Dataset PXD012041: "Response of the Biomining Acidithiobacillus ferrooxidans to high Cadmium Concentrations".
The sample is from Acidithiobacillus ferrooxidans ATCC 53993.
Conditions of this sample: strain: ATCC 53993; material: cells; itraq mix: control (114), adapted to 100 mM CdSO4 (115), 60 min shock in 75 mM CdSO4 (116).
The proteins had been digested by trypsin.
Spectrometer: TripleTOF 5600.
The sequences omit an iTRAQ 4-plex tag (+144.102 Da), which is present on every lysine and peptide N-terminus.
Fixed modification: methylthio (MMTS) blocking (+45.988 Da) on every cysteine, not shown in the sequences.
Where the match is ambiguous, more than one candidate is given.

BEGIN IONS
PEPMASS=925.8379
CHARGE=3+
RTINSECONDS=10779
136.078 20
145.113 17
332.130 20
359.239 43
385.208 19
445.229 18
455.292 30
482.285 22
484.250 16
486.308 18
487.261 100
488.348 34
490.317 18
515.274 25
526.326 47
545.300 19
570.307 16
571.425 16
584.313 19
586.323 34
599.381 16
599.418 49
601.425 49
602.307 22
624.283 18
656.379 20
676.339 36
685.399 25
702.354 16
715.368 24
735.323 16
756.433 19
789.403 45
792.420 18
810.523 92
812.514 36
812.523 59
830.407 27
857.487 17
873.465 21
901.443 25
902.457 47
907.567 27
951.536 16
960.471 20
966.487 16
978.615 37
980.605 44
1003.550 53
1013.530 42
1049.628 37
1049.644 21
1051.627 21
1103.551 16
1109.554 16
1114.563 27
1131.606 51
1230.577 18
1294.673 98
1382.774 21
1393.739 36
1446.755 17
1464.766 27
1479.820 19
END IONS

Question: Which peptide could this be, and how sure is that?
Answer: KAIPNPAAMEAVYQTLLMADALR, 99%

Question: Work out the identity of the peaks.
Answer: 359.24 [y3], 545.30 [y5], 676.34 [y6], 1003.55 [y9], 1131.61 [y10], 1294.67 [y11], 1393.74 [y12], 1464.77 [y13], 488.35 [b2], 601.43 [b3], 812.52 [b5], 455.29 [b6^2], 980.61 [b7], 1051.63 [b8], 526.33 [b8^2], 656.38 [b10^2], 1382.77 [b11], 1446.76 [y13-H2O], 482.29 [b7-NH3^2], 136.08 [imm(Y)]

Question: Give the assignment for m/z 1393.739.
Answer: At m/z 1393.739: y12, corresponding to the last 12 residues (VYQTLLMADALR), charge 1+.

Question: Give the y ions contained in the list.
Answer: y3, y5, y6, y9, y10, y11, y12 and y13.